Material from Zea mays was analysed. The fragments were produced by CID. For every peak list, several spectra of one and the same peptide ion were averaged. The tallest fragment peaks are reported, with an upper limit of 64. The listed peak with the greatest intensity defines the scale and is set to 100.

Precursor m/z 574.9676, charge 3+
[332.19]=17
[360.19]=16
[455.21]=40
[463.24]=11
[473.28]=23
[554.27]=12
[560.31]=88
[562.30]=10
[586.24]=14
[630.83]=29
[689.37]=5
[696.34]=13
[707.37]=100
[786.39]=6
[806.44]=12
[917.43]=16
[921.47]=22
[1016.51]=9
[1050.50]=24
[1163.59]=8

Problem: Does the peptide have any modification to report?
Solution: No, nothing to report.

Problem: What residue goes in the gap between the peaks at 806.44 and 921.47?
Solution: Between the peaks lies a gap of 115.03, matching aspartate (D), for which the residue mass is 115.03.

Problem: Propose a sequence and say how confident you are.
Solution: AFLMPIEDVFSIQGR
Assignment confidence: very high

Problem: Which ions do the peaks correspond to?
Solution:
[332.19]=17 b3+
[360.19]=16 y3+
[455.21]=40 int PIED
[463.24]=11 b4+
[473.28]=23 y4+
[554.27]=12 int PIEDV
[560.31]=88 y5+
[562.30]=10 n/a
[586.24]=14 n/a
[630.83]=29 y11++
[689.37]=5 y6-H2O+
[696.34]=13 y12++
[707.37]=100 y6+
[786.39]=6 n/a
[806.44]=12 y7+
[917.43]=16 b8+
[921.47]=22 y8+
[1016.51]=9 b9+
[1050.50]=24 y9+
[1163.59]=8 n/a

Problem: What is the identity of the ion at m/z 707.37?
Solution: m/z 707.37 is assigned as y6+, that is, the last 6 residues (FSIQGR), charge 1+.

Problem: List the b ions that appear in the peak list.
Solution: b3, b4, b8 and b9.